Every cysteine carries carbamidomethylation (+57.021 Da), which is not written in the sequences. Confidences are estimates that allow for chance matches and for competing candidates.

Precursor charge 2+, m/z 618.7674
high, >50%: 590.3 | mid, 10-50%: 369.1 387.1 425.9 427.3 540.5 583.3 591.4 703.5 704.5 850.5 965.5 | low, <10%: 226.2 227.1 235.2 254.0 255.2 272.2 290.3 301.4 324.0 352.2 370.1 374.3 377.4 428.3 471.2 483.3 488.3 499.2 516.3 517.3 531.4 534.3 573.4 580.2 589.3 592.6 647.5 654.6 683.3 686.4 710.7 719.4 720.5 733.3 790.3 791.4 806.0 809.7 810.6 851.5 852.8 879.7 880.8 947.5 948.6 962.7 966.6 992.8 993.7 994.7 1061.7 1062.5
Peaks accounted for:
290.3	y2+ +DR
427.3	y3+ +H
590.3	y4+ +Y
703.5	y5+ +I
352.2	y5++
850.5	y6+ +F
425.9	y6++
965.5	y7+ +D
483.3	y7++
540.5	y8++ +N
387.1	b3+ +[Acetyl]-DND
534.3	b4+ +F
647.5	b5+ +I
573.4	y4-NH3+
686.4	y5-NH3+
531.4	y8-H2O++
369.1	b3-H2O+
516.3	b4-H2O+
428.3	y3+ isotope
591.4	y4+ isotope
704.5	y5+ isotope
851.5	y6+ isotope
966.6	y7+ isotope
Plausible peptides: {"[Acetyl]-DNDFIYHDR": "likely"}
Precursor neutral mass: 1235.520 Da

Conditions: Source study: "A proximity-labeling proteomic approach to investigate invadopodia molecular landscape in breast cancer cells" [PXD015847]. The sample was taken from Homo sapiens. Conditions of this sample: strain: MDA-MB-231; material: cells; extract: avidin pulldown of biotinylated proteins. Protease for the digest: trypsin. The mass spectrometer used for acquisition was LTQ Orbitrap Velos. MS2 resolution: low (0.5 m/z tolerance).